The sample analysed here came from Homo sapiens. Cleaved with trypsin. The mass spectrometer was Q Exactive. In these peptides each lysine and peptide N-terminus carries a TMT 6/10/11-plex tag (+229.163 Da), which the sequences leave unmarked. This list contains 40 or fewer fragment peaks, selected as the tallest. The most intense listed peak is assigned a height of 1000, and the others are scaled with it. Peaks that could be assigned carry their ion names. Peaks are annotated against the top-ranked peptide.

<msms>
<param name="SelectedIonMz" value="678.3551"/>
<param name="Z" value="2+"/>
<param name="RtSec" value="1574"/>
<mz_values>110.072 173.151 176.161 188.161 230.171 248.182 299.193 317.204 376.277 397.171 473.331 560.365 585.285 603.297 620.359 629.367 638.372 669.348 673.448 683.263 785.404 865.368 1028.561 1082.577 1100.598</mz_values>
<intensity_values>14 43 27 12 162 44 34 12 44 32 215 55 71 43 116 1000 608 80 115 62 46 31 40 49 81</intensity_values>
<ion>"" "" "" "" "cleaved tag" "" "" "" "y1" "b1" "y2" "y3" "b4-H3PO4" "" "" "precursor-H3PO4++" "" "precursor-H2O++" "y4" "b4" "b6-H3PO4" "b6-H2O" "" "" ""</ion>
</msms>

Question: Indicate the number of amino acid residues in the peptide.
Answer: The peptide has 8 residues.

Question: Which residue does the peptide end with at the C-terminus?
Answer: Lysine, i.e. K.

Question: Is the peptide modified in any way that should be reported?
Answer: Yes, the peptide carries phosphorylation on S1.

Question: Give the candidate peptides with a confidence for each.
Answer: S[Phospho]NGDLSPK, probability 0.99

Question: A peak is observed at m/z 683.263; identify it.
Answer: The peak at m/z 683.263 belongs to b4, i.e. the first 4 residues (SNGD), charge 1+.

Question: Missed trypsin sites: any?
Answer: No missed cleavages.

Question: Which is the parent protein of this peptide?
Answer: MARCKS-related protein (MARCKSL1, P49006), residues 36 to 43.